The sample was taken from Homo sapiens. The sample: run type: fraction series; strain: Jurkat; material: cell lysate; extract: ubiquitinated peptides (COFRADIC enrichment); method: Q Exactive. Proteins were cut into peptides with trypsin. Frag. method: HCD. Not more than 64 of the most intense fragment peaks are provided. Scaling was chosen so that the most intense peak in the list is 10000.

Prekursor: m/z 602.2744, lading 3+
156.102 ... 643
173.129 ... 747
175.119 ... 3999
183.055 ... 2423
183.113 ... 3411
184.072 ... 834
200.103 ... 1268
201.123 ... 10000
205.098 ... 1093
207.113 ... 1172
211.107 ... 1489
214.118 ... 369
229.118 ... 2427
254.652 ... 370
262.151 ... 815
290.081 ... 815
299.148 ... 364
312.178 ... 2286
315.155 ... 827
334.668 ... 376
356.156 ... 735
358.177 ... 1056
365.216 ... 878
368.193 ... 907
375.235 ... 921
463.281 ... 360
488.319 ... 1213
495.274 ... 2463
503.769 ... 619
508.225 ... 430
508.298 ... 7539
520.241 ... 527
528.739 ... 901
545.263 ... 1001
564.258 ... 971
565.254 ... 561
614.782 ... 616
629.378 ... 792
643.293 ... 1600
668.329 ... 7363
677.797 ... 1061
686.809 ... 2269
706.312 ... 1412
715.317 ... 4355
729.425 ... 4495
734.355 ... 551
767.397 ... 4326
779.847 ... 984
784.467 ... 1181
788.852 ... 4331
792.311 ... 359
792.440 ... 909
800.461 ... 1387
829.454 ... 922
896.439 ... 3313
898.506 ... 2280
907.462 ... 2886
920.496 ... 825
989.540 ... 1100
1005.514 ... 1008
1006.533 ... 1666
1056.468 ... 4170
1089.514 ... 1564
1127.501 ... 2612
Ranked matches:
1. EVFGSGTAC[Carbamidomethyl]Q[Deamidated]VC[Carbamidomethyl]PVHR (secure, 99%)
Modifications: carbamidomethylation on C9, deamidation on Q10 and carbamidomethylation on C12
Precursor mass error: -1.0 ppm
Matched intensity: 62%
From protein: Branched-chain-amino-acid aminotransferase, mitochondrial (BCAT2, O15382)
Position in protein: 334-349
Observed mass: 1803.801 Da
Order not fixed by the main ion series: E1-V2, P13-V14
Explained peaks:
156.102 ... 643 none
173.129 ... 747 none
175.119 ... 3999 y1
183.055 ... 2423 none
183.113 ... 3411 none
184.072 ... 834 none
200.103 ... 1268 none
201.123 ... 10000 a2
205.098 ... 1093 internal-FG
207.113 ... 1172 none
211.107 ... 1489 b2-H2O
214.118 ... 369 none
229.118 ... 2427 b2
254.652 ... 370 y4++
262.151 ... 815 none
290.081 ... 815 internal-C[Carbamidomethyl]Q[Deamidated]
299.148 ... 364 none
312.178 ... 2286 y2
315.155 ... 827 none
334.668 ... 376 y5++
356.156 ... 735 none
358.177 ... 1056 b3-H2O
365.216 ... 878 none
368.193 ... 907 none
375.235 ... 921 none
463.281 ... 360 none
488.319 ... 1213 none
495.274 ... 2463 none
503.769 ... 619 none
508.225 ... 430 none
508.298 ... 7539 y4
520.241 ... 527 b5
528.739 ... 901 y8++
545.263 ... 1001 none
564.258 ... 971 y9++
565.254 ... 561 none
614.782 ... 616 y10++
629.378 ... 792 none
643.293 ... 1600 y11++
668.329 ... 7363 y5
677.797 ... 1061 y12-H2O++
686.809 ... 2269 y12++
706.312 ... 1412 y13-H2O++
715.317 ... 4355 y13++
729.425 ... 4495 none
734.355 ... 551 none
767.397 ... 4326 y6
779.847 ... 984 y14-H2O++
784.467 ... 1181 none
788.852 ... 4331 y14++
792.311 ... 359 none
792.440 ... 909 none
800.461 ... 1387 none
829.454 ... 922 none
896.439 ... 3313 y7
898.506 ... 2280 none
907.462 ... 2886 none
920.496 ... 825 none
989.540 ... 1100 none
1005.514 ... 1008 none
1006.533 ... 1666 none
1056.468 ... 4170 y8
1089.514 ... 1564 none
1127.501 ... 2612 y9